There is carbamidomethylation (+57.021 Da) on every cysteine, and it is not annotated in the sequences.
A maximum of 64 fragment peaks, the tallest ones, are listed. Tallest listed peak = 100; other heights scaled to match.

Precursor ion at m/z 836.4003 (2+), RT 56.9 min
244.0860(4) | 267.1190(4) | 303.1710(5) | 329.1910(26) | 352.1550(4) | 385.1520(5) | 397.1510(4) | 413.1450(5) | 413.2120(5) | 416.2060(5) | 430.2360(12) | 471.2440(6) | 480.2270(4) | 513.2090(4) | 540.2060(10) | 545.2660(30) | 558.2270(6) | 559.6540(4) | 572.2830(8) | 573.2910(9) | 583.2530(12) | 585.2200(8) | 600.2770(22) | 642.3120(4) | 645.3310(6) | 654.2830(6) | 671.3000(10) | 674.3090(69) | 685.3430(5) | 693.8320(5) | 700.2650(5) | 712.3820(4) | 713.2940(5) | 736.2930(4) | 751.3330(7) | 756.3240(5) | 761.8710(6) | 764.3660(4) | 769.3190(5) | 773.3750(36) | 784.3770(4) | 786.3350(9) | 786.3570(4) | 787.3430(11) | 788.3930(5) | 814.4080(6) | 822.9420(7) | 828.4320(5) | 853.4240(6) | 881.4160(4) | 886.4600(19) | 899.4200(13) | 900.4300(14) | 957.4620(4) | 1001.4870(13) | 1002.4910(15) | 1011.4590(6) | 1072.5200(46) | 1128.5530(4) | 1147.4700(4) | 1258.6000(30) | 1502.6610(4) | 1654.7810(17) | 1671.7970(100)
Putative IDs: {"IGDQWADLVEDTPGR": "very high, 99%"}
Mods: none
Chemical formula: C72H110N20O26
Calculated monoisotopic mass: 1670.7900 Da
Share of listed intensity explained: 68%
Cleavages seen: 10 of 14
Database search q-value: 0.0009
Precursor neutral mass: 1670.786 Da
Residues the ladder does not order: I1-D3, P13-R15
Fragment annotation:
329.1910  y3+
413.2120  y4-NH3+
430.2360  y4+
545.2660  y5+
572.2830  a5+
583.2530  b5-NH3+
600.2770  b5+
654.2830  b6-NH3+
674.3090  y6+
693.8320  y12++
769.3190  b7-NH3+
773.3750  y7+
786.3350  b7+
881.4160  b8-H2O+
886.4600  y8+
899.4200  b8+
900.4300  b8+ 13C
1001.4870  y9+
1002.4910  y9+ 13C
1072.5200  y10+
1258.6000  y11+
1671.7970  precursor+

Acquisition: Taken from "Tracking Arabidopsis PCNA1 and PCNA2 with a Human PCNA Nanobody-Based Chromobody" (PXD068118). The sample was prepared from Arabidopsis thaliana. Recorded for this sample: material: flower buds; treatment: pull-down with RFP-Trap; extract: formaldehyde cross-linked RFP-Trap immunoprecipitate. Protease used: trypsin. The data come from timsTOF Pro 2.